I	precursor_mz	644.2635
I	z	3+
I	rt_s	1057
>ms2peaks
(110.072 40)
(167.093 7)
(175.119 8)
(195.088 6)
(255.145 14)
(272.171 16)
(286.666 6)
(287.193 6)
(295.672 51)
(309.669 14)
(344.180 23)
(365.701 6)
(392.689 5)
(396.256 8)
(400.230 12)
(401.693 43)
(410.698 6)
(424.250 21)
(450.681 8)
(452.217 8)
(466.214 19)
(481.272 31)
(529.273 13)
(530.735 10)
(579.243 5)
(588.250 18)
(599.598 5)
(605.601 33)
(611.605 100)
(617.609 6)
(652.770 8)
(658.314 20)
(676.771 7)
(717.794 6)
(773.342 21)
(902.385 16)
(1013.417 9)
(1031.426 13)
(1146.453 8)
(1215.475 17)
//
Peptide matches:
- [TMT6plex]-GHGHS[Phospho]DEEDEEQPR | near certain
Error: -0.3 ppm; Matched intensity: 80%; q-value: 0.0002; Protein: DDB1- and CUL4-associated factor 8 (Dcaf8, Q8N7N5); Taxon: Mus musculus; Neutral mass: 1929.769 Da
What each peak is:
Imm-H: 110.072
int(HG-CO): 167.093
y1: 175.119
int(HG): 195.088
y2-NH3: 255.145
y2: 272.171
b1: 287.193
b4²⁺: 309.669
b5-H3PO4²⁺: 344.180
a2: 396.256
y3: 400.230
b6-H3PO4²⁺: 401.693
b2: 424.250
b6²⁺: 450.681
b7-H3PO4²⁺: 466.214
b3: 481.272
y4: 529.273
b8-H3PO4²⁺: 530.735
b9-H3PO4²⁺: 588.250
precursor-H3PO4³⁺: 611.605
b10-H3PO4²⁺: 652.770
y5: 658.314
y11-H3PO4²⁺: 676.771
y6: 773.342
y7: 902.385
y8-H2O: 1013.417
y8: 1031.426
y9: 1146.453
y10-H3PO4: 1215.475

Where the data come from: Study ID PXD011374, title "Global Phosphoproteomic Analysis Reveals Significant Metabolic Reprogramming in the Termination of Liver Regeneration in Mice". Sample: Mus musculus. Enzyme: trypsin. Acquired on Q Exactive Plus with HCD.